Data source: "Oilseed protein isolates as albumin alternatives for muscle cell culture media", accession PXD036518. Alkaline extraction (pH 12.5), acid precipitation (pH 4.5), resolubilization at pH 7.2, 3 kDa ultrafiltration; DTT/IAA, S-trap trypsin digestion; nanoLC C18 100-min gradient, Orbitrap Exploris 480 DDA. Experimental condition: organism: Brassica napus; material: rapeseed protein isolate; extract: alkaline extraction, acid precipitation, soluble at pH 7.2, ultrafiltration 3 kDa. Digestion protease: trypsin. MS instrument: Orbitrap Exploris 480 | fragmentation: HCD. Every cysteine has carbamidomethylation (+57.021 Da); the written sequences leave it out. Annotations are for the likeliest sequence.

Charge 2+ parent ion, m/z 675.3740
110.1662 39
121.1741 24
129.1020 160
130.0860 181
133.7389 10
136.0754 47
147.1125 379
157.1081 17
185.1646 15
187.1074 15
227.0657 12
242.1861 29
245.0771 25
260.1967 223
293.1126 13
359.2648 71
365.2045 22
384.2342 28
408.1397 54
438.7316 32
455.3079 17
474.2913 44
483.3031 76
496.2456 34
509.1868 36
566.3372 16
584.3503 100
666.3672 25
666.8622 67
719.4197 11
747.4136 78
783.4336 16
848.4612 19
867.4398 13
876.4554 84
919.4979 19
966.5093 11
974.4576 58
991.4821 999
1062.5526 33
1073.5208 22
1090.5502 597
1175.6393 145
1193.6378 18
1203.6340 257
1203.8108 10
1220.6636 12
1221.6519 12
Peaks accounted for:
  147.11 y1
  260.20 y2
  359.26 y3
  474.29 y4
  867.44 y7
  966.51 y8
  1193.64 y10
  384.23 b3
  483.30 b4
  584.35 b5
  747.41 b6
  876.46 b7
  438.73 b7(2+)
  991.48 b8
  496.25 b8(2+)
  1090.55 b9
  1203.63 b10
  129.10 y1-H2O
  130.09 y1-NH3
  242.19 y2-H2O
  566.34 b5-H2O
  365.20 b6-H2O(2+)
  974.46 b8-NH3
  1073.52 b9-NH3
  455.31 a4
  719.42 a6
  848.46 a7
  1062.55 a9
  1175.64 a10
  666.37 precursor-H2O(2+)
  666.86 precursor-NH3(2+)
  227.07 int ED-H2O
  245.08 int ED
  293.11 int YE
  408.14 int YED
  509.19 int TYED
  136.08 immonium Y
Candidate sequences:
1. RVQVTYEDVIK | 99%
Monoisotopic mass: 1348.7351 Da
Mass error: -1.2 ppm
Matched intensity: 96%
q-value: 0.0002
Precursor neutral mass: 1348.733 Da
Order not shown by the fragments: V2-Q3